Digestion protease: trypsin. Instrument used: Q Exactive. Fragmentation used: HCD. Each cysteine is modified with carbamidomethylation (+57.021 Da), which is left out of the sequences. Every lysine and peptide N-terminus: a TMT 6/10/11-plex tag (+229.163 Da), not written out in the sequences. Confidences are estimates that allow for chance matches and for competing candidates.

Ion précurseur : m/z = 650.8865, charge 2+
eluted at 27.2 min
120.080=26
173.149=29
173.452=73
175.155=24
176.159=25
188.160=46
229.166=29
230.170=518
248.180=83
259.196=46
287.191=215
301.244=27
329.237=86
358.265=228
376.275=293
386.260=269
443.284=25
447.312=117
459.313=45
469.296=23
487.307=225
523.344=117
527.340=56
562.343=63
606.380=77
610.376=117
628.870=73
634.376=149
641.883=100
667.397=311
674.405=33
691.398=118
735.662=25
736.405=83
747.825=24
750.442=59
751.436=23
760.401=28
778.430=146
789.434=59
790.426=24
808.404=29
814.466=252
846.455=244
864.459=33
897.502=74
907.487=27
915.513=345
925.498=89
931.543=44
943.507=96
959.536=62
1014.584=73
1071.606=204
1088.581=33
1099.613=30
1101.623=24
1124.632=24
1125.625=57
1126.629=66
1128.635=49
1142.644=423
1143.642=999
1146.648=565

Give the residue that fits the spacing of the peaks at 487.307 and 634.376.
Gap: 147.069 | Match: phenylalanine (F) | Residue mass: 147.068

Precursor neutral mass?
1299.758 Da, from (m/z − 1.00728) × 2.

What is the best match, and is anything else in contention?
GVTFGSFK, probability 0.99

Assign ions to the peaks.
376.275: y1, 523.344: y2, 610.376: y3, 667.397: y4, 814.466: y5, 915.513: y6, 1014.584: y7, 287.191: b1, 386.260: b2, 487.307: b3, 634.376: b4, 691.398: b5, 778.430: b6, 925.498: b7, 897.502: y6-H2O, 469.296: b3-H2O, 907.487: b7-H2O, 259.196: a1, 358.265: a2, 459.313: a3, 606.380: a4, 641.883: p-H2O++, 120.080: immonium F, 230.170: whole tag
Apparently also in the isolation window: VPTFDGLEQSSDAK, charge 3, m/z 651.35; its peaks: 447.312: y2, 527.340: b3, 562.343: y3, 674.405: b4, 736.405: y5, 789.434: b5, 846.455: b6, 864.459: y6, 959.536: b7, 1088.581: b8